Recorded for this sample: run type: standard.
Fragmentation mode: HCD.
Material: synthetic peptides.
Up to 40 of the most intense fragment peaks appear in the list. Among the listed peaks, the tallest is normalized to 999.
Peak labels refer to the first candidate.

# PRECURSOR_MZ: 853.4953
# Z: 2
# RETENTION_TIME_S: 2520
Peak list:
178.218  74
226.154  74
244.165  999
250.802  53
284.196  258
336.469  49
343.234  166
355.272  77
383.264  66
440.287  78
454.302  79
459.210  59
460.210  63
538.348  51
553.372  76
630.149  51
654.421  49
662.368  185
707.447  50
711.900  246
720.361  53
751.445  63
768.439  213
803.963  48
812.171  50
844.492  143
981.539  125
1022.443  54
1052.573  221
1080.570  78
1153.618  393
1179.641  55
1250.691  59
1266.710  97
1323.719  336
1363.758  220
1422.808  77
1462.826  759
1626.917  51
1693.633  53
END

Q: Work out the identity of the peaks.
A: y2-H2O+ at 226.154; y2+ at 244.165; b3+ at 284.196; y3+ at 343.234; a4+ at 355.272; b4+ at 383.264; b5+ at 440.287; b6+ at 553.372; b7+ at 654.421; y13++ at 662.368; b8-H2O+ at 707.447; y14++ at 711.900; y7+ at 751.445; y15++ at 768.439; y16++ at 803.963; precursor-H2O++ at 844.492; y9+ at 981.539; y10+ at 1052.573; y11+ at 1153.618; b12+ at 1179.641; b13+ at 1250.691; y12+ at 1266.710; y13+ at 1323.719; b14+ at 1363.758; y14+ at 1422.808; b15+ at 1462.826

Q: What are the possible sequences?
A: VALVGLTAETSHALVPK
Probability correct: 99%

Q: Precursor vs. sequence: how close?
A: m/z (calc) = 853.4960; error = -0.8 ppm.